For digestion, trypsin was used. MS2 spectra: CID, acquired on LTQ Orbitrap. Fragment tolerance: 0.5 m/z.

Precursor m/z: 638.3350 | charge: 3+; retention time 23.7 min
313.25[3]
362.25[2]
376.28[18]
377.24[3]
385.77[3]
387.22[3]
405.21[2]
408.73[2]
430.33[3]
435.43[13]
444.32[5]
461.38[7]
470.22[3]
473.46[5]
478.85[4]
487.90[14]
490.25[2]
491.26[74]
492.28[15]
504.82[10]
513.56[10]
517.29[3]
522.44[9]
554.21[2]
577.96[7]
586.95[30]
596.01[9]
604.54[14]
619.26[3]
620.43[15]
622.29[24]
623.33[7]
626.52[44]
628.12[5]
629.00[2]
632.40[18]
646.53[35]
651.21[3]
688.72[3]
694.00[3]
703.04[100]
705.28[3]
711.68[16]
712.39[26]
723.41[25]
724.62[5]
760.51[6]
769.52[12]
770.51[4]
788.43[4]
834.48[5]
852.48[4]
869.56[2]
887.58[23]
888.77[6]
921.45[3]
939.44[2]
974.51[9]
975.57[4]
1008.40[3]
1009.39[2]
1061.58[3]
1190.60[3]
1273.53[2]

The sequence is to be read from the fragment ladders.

With m/z 638.3350 and charge 3+, the precursor has a neutral mass of 1911.983 Da.

y series read C-terminus first; origin at water plus a proton (19.018):
y1 376.28: +357.26 = K(+229.16)
y2 491.26: +114.98 = D
y3 622.29: +131.03 = M
y4 723.41: +101.12 = T
y5 852.48: +129.07 = E
y6 939.44: +86.96 = S
From the final y ion to the full peptide (MH+): 973.55 = an unread stretch

b series, N-terminal residue first, counted from a proton (1.007):
b2 430.33: +429.32 = a gap that could be A + E, or C + P, or L/I + S, or T + V, after taking off the terminal +229.16
b3 517.29: +86.96 = S
b(n) 788.43: +271.14 = a gap that could be D + R
b(n) 887.58: +99.15 = V
b(n) 974.51: +86.93 = S
b(n) 1061.58: +87.07 = S
b(n) 1190.60: +129.02 = E

So far the sequence reads [429.32 Da]S[271.14 Da]VSSETMDK(tmt), with masses in place of the unread parts.

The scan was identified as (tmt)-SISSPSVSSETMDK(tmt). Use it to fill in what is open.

The gap of 429.32 is (tmt)-SI, calculated 429.279.
The gap of 271.14 is SPS, calculated 271.117.
Calculated mass 1911.987 Da; observed 1911.983 Da.

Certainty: 0.99
Fragment assignments: 376.28 -> y1, 491.26 -> y2, 622.29 -> y3, 723.41 -> y4, 852.48 -> y5, 939.44 -> y6, 470.22 -> y6++, 430.33 -> b2, 517.29 -> b3, 788.43 -> b6, 887.58 -> b7, 444.32 -> b7++, 974.51 -> b8, 487.90 -> b8++, 1061.58 -> b9, 1190.60 -> b10, 596.01 -> b10++, 646.53 -> b11++, 711.68 -> b12++, 769.52 -> b13++, 834.48 -> y5-H2O, 921.45 -> y6-H2O, 504.82 -> y7-H2O++, 869.56 -> b7-H2O, 435.43 -> b7-H2O++, 478.85 -> b8-H2O++, 522.44 -> b9-H2O++, 586.95 -> b10-H2O++, 703.04 -> b12-H2O++, 604.54 -> b4 or y3-H2O, 632.40 -> prec-H2O+++, 377.24 -> y1 13C, 492.28 -> y2 13C, 623.33 -> y3 13C, 888.77 -> b7 13C, 975.57 -> b8 13C